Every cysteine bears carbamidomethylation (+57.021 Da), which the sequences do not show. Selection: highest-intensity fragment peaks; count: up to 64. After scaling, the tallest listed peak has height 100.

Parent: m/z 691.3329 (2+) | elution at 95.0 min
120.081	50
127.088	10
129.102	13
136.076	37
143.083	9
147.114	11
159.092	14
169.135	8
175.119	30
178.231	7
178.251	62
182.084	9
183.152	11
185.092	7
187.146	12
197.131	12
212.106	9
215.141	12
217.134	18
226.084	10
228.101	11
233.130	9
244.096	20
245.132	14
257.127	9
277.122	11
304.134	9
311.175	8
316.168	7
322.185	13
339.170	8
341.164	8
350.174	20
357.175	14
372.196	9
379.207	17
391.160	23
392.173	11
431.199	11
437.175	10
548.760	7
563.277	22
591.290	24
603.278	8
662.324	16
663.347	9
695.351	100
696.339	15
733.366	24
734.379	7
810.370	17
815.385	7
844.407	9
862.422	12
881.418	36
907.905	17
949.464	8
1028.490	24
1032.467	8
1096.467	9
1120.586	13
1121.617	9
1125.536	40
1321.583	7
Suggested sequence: AANPFADPFEFR
ID confidence: 99%
Modified residues: none; Bonds covered: 8 of 11; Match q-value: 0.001; Measured neutral mass: 1380.651 Da; Residues whose order the peaks leave open: P8-E10
Peaks accounted for:
mz,ion
120.081,F immonium
143.083,b2
175.119,y1
257.127,b3
316.168,PFA internal
322.185,y2
563.277,y9^2
695.351,y5
810.370,y6
881.418,y7
1028.490,y8
1125.536,y9

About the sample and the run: Source species: Moorella thermoacetica ATCC 39073. Experimental condition: strain: ATCC 39073. The peptides result from digestion with trypsin. The instrument in this experiment was Orbitrap Fusion Lumos; ions were fragmented by HCD.